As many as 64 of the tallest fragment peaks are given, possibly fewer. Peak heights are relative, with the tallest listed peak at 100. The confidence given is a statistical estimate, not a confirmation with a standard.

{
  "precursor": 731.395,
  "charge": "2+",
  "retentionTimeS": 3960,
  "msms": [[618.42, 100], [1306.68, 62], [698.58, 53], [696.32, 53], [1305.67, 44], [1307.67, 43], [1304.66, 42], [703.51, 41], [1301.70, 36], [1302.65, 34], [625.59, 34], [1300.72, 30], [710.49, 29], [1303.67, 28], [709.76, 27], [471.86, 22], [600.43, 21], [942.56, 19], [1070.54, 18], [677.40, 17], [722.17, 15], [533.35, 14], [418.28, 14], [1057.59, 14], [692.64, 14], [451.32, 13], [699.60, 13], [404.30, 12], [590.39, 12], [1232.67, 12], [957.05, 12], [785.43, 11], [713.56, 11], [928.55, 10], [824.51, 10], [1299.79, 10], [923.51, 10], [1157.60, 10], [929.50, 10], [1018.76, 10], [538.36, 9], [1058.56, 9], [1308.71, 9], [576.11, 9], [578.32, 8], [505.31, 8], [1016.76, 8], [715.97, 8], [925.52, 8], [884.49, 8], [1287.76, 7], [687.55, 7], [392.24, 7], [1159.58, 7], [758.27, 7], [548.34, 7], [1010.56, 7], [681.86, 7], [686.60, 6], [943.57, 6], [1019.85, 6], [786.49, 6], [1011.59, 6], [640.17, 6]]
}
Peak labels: 1070.54 (y8), 677.40 (b3), 785.43 (y6), 824.51 (b4), 578.32 (b2), 925.52 (b5), 884.49 (y7), 1287.76 (b8), 392.24 (b1), 1159.58 (b7), 786.49 (y6 M+1)
What it could be:
#1 (+304.21)-SWVFTYAQR (very likely, 90%)
Modified residues: a TMTpro tag on the N-terminus | Formula: C63[13C]7H101N15[15N]2O17 | Explained intensity: 9% | Cleavages seen: 7 of 8 | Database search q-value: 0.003 | Source protein: SPRY domain-containing protein 4 (SPRYD4, Q8WW59) | Protein positions: 121-129 | Taxon: Homo sapiens | Order not fixed by the main ion series: Y6-A7

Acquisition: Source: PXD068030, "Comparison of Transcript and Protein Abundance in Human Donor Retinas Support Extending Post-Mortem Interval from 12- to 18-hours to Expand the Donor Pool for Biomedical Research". Organism of origin: Homo sapiens. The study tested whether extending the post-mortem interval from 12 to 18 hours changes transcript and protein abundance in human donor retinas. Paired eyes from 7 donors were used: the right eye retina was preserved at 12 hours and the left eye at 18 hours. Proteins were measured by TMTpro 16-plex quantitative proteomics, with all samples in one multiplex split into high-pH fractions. Sample conditions: material: retina (macular punch inferior to fovea); mixed in multiplex: post-mortem interval 12 h and 18 h, 7 donors; fraction: high pH fraction 33% acetonitrile. Digested with trypsin. Acquisition details: instrument Orbitrap Eclipse, fragmentation CID. Fragment m/z values are accurate only to about 0.5.